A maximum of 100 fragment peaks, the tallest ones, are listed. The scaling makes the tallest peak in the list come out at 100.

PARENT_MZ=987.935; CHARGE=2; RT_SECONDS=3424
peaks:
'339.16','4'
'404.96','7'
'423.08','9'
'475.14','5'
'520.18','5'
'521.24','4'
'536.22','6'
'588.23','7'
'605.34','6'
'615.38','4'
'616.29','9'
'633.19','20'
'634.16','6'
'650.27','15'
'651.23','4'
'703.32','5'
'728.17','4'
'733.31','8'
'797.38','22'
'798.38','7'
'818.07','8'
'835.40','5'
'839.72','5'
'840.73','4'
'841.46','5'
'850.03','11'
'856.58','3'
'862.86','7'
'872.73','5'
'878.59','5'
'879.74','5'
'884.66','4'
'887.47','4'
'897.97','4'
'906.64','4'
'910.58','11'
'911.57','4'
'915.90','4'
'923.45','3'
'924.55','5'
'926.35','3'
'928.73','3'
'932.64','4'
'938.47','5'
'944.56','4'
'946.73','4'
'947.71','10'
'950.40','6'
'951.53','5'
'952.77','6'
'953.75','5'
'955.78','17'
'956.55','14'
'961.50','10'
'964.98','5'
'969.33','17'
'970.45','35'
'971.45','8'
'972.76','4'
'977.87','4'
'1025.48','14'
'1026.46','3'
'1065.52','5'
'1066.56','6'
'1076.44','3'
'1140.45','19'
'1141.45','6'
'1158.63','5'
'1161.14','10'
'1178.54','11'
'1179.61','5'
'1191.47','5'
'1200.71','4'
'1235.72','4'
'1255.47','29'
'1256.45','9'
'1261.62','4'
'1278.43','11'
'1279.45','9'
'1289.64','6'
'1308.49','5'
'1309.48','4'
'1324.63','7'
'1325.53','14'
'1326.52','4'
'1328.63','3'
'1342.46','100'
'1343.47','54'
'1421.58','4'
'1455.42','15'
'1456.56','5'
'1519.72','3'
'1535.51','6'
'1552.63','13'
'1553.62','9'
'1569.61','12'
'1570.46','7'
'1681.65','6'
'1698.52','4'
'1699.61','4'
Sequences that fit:
* YIENISDDDIM[+15.9949]NLEM[+15.9949]K - 99%
Molecular formula: C82H131N19O33S2 | Matched intensity: 55% | Bonds covered: 12 of 15 | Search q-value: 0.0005 | Neutral mass: 1973.855 Da | Residues whose order the peaks leave open: Y1-I2, E14-K16
Marked peaks:
* 423.08 = y(3)
* 520.18 = b(4)
* 536.22 = y(4)
* 605.34 = a(5)
* 615.38 = b(5)-H2O
* 616.29 = b(5)-NH3
* 633.19 = b(5)
* 634.16 = b(5) isotope
* 650.27 = y(5)
* 651.23 = y(5) isotope
* 703.32 = b(6)-NH3
* 797.38 = y(6)
* 798.38 = y(6) isotope
* 835.40 = b(7)
* 850.03 = y(14)++
* 910.58 = y(7)
* 911.57 = y(7) isotope
* 950.40 = b(8)
* 1025.48 = y(8)
* 1026.46 = y(8) isotope
* 1065.52 = b(9)
* 1140.45 = y(9)
* 1141.45 = y(9) isotope
* 1178.54 = b(10)
* 1179.61 = b(10) isotope
* 1255.47 = y(10)
* 1256.45 = y(10) isotope
* 1308.49 = b(11)-NH3
* 1309.48 = b(11)-NH3 isotope
* 1325.53 = b(11)
* 1326.52 = b(11) isotope
* 1342.46 = y(11)
* 1343.47 = y(11) isotope
* 1421.58 = b(12)-H2O
* 1552.63 = b(13)
* 1553.62 = b(13) isotope
* 1569.61 = y(13)
* 1570.46 = y(13) isotope

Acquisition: Peptides were generated by digestion with trypsin. Fragmentation by CID; spectra measured on LTQ Orbitrap Velos. Fragment m/z values are accurate only to about 0.5.